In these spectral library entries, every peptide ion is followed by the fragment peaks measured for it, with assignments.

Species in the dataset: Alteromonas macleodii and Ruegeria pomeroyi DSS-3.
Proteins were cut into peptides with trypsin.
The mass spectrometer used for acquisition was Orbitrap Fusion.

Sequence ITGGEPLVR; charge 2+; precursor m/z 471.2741
152.107 4
158.092 3 y1-NH3
159.076 9 TG internal
169.133 3
171.112 3
175.119 21 y1
183.149 4 PL-CO internal
187.071 5 GE internal
187.144 38 a2
197.128 3 b2-H2O
201.123 3
210.025 3
211.144 5 PL internal
215.139 17 b2
216.098 5 TGG internal
227.101 2 EP internal
237.134 3
244.092 4 GGE internal
254.148 3 b3-H2O
257.160 3 y2-NH3
260.196 4
274.187 3 y2
310.212 3 PLV internal
345.140 5 TGGE internal
458.235 2
463.225 8
467.297 10 y4-NH3
484.323 56 y4
576.309 7
613.377 3
616.305 3
670.389 11 y6
723.302 5
727.408 100 y7
784.433 3
810.445 4 y8-H2O
828.456 63 y8
838.440 4
850.406 2
965.427 4
Chance of being right: 0.99

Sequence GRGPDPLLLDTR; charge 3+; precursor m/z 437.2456
158.092 9 y1-NH3
171.113 12
171.149 16
173.128 8
175.119 29 y1
183.149 17
185.165 18
193.097 19
199.144 9
203.118 14
213.159 8
244.165 22
251.121 9
270.181 9
276.167 100 y2
283.141 9
290.645 13 b6 2+
332.229 10
347.187 9 b7 2+
386.214 10
391.193 18 y3
447.257 12
465.220 16 b5-H2O
483.231 54 b5
486.294 42
487.261 18
504.277 28 y4
541.808 15
550.815 13
551.294 16
560.341 12
566.305 9
580.283 20 b6
584.315 23
607.355 9
617.361 40 y5
665.372 13 a7
687.333 9
691.379 9
693.367 24 b7
Chance of being right: 0.99